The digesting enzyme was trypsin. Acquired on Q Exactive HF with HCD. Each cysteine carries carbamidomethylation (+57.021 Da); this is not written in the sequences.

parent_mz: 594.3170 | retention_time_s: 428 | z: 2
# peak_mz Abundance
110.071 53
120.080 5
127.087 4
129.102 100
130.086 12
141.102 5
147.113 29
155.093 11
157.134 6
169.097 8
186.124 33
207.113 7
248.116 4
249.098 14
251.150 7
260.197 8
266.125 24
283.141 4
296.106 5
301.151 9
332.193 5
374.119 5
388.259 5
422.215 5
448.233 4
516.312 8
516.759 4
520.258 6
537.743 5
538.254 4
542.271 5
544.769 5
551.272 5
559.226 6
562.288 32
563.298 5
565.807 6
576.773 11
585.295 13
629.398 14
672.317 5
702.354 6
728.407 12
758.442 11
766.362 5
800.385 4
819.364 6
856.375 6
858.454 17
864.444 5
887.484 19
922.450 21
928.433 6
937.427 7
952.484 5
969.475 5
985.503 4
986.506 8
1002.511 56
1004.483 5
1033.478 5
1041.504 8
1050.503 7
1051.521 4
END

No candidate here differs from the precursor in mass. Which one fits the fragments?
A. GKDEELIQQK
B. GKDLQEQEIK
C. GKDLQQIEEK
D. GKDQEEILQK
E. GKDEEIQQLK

Option E, GKDEEIQQLK. The matched b and y ions number 12 for A, 9 for B, 7 for C, 9 for D and 14 for E.

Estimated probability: 99%
Fragment annotation: y1-H2O = 129.102, y1-NH3 = 130.086, y1 = 147.113, b2-NH3 = 169.097, b2 = 186.124, y2 = 260.197, b3-H2O = 283.141, b3 = 301.151, int(DEE) = 374.119, y3 = 388.259, y4 = 516.312, y9(2+) = 565.807, y5 = 629.398, b6 = 672.317, y6 = 758.442, b7 = 800.385, y7 = 887.484, b8 = 928.433, y8 = 1002.511